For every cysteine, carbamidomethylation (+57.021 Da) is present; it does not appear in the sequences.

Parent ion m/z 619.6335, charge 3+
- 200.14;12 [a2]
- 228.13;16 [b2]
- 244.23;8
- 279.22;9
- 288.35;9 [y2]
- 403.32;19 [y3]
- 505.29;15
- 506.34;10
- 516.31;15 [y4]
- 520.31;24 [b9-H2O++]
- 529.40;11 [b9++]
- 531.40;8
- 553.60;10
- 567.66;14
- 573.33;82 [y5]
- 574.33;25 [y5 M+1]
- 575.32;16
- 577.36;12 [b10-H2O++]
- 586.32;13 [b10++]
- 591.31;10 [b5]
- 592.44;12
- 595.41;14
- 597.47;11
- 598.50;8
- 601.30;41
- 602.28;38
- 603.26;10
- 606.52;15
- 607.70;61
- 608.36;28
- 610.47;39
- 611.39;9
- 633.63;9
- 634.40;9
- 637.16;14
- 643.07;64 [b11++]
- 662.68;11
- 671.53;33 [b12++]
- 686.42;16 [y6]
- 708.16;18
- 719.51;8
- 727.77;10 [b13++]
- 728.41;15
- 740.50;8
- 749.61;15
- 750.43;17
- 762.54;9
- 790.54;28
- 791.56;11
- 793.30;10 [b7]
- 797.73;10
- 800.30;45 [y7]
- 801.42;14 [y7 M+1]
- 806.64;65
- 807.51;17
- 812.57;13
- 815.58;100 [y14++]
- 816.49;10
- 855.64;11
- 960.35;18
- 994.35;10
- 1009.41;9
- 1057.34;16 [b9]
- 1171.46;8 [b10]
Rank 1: NIM[Oxidation]DTAMTYNLGLDLR
Conf.: 60%
Runners-up: NIMDTAM[Oxidation]TYNLGLDLR, 35%
The peaks do not settle the modification site.
Measured neutral mass: 1855.879 Da

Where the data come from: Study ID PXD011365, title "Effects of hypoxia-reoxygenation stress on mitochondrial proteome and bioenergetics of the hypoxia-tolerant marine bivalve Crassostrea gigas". Origin (species): Magallana gigas. Conditions of this sample: material: gill mitochondria; extract: phosphoprotein-enriched mitochondrial proteins. Proteolysis: trypsin. Fragments were measured at unit resolution, so match them within 0.5 m/z.